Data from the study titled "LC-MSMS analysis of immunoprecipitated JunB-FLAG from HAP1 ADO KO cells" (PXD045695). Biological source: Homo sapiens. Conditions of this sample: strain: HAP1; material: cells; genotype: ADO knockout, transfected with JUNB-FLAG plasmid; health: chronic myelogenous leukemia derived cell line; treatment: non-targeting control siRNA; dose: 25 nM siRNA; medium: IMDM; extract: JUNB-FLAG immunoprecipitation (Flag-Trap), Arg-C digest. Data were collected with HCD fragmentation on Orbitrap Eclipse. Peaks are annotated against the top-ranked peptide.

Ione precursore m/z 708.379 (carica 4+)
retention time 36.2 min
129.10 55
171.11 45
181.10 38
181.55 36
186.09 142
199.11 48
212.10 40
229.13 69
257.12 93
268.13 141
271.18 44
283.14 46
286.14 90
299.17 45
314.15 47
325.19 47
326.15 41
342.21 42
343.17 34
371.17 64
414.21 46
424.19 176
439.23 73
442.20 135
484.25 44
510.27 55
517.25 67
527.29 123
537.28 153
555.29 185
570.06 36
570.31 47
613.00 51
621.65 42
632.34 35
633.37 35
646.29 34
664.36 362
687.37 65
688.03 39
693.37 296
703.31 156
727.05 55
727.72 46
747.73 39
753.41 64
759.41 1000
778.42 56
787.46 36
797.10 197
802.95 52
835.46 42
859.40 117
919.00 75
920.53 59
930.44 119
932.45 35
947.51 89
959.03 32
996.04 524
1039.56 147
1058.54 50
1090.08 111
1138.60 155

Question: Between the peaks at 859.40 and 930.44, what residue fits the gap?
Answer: A residue mass of 71.04, that of alanine (A), matches the observed gap of 71.04.

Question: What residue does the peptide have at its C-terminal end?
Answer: Arginine (R).

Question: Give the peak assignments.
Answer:
- y7, 517.25
- y8, 646.29
- y9, 703.31
- y11, 859.40
- y12, 930.44
- y13, 1058.54
- y19++, 778.42
- y22++, 919.00
- y22+++, 613.00
- y23++, 947.51
- y24++, 996.04
- y24+++, 664.36
- y25++, 1039.56
- y25+++, 693.37
- y26++, 1090.08
- y26+++, 727.05
- y27++, 1138.60
- y27+++, 759.41
- y28+++, 797.10
- b3, 186.09
- b4, 257.12
- b5, 314.15
- b6, 371.17
- b7, 442.20
- b8, 555.29
- b7-H2O, 424.19
- b8-H2O, 537.28
- a4, 229.13
- a6, 343.17
- a7, 414.21
- a8, 527.29
- LG internal, 171.11
- PT-H2O internal, 181.10
- PT internal, 199.11
- GGAL internal, 299.17

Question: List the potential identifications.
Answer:
  GGAAGGALPTSPGPALGAKGALKAGVGEGGGGGGR (99%)